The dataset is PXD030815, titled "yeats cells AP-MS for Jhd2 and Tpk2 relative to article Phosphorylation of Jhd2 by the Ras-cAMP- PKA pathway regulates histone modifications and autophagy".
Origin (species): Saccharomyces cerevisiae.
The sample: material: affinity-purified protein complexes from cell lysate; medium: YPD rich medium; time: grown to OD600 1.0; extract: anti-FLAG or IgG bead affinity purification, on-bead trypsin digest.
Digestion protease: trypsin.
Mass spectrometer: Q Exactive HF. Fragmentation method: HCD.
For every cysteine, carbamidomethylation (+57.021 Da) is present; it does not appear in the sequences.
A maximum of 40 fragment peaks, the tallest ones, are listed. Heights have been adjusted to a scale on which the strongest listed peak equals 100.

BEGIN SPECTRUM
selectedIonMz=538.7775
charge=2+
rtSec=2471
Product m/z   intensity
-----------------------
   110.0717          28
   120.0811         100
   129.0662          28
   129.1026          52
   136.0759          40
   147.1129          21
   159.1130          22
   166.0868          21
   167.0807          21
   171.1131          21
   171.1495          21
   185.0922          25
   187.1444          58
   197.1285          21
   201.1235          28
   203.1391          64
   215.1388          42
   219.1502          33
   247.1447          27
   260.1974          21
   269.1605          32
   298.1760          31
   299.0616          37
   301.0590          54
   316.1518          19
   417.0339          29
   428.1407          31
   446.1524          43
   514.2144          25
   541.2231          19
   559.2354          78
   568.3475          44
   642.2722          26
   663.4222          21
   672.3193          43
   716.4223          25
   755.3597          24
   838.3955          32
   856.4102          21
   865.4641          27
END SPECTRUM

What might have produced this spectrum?
AGDSDILTTLA
Match probability: 99%

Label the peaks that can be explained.
559.2354 b6
203.1391 y2
446.1524 b5
672.3193 b7
428.1407 b5-H2O
129.0662 b2
755.3597 b8-H2O
856.4102 b9-H2O
316.1518 int(SDI)
541.2231 b6-H2O

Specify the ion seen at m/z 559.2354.
The ion at m/z 559.2354 is b6, corresponding to the first 6 residues (AGDSDI), charge 1+.

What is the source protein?
Large ribosomal subunit protein eL30 (RPL30, P14120), residues 95 to 105.

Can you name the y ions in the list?
y2.